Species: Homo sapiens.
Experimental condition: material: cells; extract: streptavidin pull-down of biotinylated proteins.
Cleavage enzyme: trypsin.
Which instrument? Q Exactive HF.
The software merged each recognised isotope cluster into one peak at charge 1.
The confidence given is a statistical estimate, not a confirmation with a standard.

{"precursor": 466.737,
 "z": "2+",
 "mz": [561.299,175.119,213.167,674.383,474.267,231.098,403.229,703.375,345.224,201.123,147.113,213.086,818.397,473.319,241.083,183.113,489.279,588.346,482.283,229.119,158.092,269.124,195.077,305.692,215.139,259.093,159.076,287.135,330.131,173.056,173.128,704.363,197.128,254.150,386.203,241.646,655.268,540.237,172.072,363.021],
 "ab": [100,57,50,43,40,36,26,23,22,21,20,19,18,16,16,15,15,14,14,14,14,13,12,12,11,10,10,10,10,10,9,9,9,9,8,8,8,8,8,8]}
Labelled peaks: 175.12 -> y1+ | 403.23 -> y3+ | 474.27 -> y4+ | 561.30 -> y5+ | 674.38 -> y6+ | 259.09 -> b2+ | 158.09 -> y1-NH3+ | 287.14 -> y2-NH3+ | 386.20 -> y3-NH3+ | 241.08 -> b2-H2O+ | 231.10 -> a2+ | 159.08 -> int(SA) | 173.13 -> int(LS-CO) | 183.11 -> int(LS-H2O) | 201.12 -> int(LS) | 229.12 -> int(VE)
Candidates, best first:
  EELSAVER (prob. 99%)
Elemental formula: C38H65N11O16; Calculated mass: 931.4611 Da; Share of listed intensity explained: 55%; Protein's organism: Homo sapiens; Measured neutral mass: 931.459 Da; Residues whose order the peaks leave open: V6-E7